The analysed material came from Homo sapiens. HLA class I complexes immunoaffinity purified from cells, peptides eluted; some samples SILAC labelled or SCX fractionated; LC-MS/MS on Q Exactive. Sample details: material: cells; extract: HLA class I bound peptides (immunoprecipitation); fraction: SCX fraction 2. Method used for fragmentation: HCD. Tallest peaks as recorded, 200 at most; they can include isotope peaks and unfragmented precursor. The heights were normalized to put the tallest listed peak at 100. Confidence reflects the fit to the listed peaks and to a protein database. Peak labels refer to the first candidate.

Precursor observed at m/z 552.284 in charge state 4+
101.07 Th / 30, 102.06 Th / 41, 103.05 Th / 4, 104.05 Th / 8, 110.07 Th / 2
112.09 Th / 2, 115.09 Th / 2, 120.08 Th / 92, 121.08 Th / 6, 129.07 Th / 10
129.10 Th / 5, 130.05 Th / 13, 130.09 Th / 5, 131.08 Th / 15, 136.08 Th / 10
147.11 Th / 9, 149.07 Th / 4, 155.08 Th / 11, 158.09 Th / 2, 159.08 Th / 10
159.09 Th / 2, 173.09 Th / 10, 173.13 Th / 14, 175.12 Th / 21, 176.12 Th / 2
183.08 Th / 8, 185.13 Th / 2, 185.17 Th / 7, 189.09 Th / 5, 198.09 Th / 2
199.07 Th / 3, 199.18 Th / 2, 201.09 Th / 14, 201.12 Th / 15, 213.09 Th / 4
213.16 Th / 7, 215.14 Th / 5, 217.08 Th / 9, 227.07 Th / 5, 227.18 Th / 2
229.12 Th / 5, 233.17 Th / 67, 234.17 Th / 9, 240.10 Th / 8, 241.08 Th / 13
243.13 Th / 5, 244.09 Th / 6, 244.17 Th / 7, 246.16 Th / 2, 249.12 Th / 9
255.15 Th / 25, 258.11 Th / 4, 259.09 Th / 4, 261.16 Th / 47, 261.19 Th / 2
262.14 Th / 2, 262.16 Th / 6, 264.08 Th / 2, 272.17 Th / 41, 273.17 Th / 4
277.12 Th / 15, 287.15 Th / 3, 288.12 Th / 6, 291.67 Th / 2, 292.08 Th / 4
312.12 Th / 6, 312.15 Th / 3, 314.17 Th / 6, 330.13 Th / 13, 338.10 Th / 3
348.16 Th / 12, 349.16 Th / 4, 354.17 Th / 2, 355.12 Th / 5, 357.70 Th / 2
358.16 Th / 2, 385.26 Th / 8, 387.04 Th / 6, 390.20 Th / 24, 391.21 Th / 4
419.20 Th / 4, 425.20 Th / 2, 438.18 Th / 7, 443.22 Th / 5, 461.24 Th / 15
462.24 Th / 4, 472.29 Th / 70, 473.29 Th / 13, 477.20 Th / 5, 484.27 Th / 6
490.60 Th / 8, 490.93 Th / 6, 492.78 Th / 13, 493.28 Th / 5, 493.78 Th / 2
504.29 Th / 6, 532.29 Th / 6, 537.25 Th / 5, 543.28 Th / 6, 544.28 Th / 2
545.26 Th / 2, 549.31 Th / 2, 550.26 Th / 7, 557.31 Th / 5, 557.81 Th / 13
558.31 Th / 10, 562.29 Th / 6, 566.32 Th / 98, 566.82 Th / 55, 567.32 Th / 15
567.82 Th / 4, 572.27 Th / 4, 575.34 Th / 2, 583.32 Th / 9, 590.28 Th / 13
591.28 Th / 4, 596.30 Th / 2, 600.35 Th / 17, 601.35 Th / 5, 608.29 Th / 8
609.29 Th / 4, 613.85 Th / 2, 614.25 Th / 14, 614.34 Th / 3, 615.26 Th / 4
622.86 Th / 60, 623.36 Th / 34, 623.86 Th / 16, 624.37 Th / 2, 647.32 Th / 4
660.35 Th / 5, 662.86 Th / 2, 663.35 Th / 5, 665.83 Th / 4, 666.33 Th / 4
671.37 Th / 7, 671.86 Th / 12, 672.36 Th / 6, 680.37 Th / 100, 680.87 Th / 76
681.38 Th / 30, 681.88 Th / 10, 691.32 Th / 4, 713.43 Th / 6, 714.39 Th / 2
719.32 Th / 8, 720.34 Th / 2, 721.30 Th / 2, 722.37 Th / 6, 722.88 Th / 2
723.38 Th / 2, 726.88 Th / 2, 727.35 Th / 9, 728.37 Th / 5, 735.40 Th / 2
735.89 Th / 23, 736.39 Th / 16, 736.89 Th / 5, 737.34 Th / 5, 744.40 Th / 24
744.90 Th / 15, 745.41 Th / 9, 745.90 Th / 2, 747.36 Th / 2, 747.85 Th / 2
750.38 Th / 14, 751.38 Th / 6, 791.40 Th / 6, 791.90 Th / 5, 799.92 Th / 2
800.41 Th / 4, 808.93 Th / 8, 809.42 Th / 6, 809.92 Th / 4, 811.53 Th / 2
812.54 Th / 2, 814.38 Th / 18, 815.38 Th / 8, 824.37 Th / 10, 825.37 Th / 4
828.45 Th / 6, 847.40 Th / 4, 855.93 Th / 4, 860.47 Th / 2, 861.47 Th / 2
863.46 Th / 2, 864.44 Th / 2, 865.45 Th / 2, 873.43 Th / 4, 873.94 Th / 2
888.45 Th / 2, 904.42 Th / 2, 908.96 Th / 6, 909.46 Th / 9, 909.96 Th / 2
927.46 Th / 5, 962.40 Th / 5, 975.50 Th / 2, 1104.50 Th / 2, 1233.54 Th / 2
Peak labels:
175.12  y1 +R
272.17  y2 +P
385.26  y3 +L
472.29  y4 +S
600.35  y5 +Q
713.43  y6 +I
828.45  y7 +D
492.78  y8(2+) +R
566.32  y9(2+) +F
622.86  y10(2+) +L
680.37  y11(2+) +D
744.40  y12(2+) +Q
808.93  y13(2+) +E
908.96  y15(2+) +AE
261.16  b2 +LF
390.20  b3 +E
461.24  b4 +A
590.28  b5 +E
719.32  b6 +E
962.40  b8 +QD
158.09  y1-NH3
255.15  y2-NH3
583.32  y5-NH3
291.67  y5-H2O(2+)
484.27  y8-NH3(2+)
557.31  y9-H2O(2+)
557.81  y9-NH3(2+)
613.85  y10-H2O(2+)
614.34  y10-NH3(2+)
671.37  y11-H2O(2+)
671.86  y11-NH3(2+)
735.40  y12-H2O(2+)
735.89  y12-NH3(2+)
799.92  y13-H2O(2+)
800.41  y13-NH3(2+)
864.44  y14-H2O(2+)
572.27  b5-H2O
233.17  a2
562.29  a5
173.09  int EA-CO
173.13  int SL-CO
183.08  int EA-H2O
201.09  int EA
201.12  int SL
229.12  int DL
240.10  int EQ-H2O
241.08  int EE-H2O
244.09  int QD
249.12  int FE-CO
258.11  int EQ
259.09  int EE
277.12  int FE
312.12  int EAE-H2O
330.13  int EAE
348.16  int FEA
419.20  int FRD
477.20  int FEAE
532.29  int DLFR
101.07  imm Q
102.06  imm E
112.09  imm R-NH3
120.08  imm F
121.08  imm F+i
176.12  y1+i
234.17  a2+i
262.16  b2+i
273.17  y2+i
349.16  int FEA+i
391.21  b3+i
462.24  b4+i
473.29  y4+i
493.28  y8(2+)+i
493.78  y8(2+)+2i
558.31  y9-NH3(2+)+i
566.82  y9(2+)+i
567.32  y9(2+)+2i
567.82  y9(2+)+3i
591.28  b5+i
623.36  y10(2+)+i
623.86  y10(2+)+2i
624.37  y10(2+)+3i
672.36  y11-NH3(2+)+i
680.87  y11(2+)+i
681.38  y11(2+)+2i
681.88  y11(2+)+3i
736.39  y12-NH3(2+)+i
744.90  y12(2+)+i
745.41  y12(2+)+2i
745.90  y12(2+)+3i
909.46  y15(2+)+i
909.96  y15(2+)+2i
Hits:
1. LFEAEEQDLFRDIQSLPR | firm, 99%
Modifications: none; Formula: C98H152N26O32; Calculated monoisotopic mass: 2205.1066 Da; Explained intensity: 74%; Bonds covered: 16 of 17; From protein: EH domain-containing protein 3 (EHD3, Q9NZN3); Residues: 270-287; Organism: Homo sapiens; Measured neutral mass: 2205.107 Da; Residues whose order the peaks leave open: L1-F2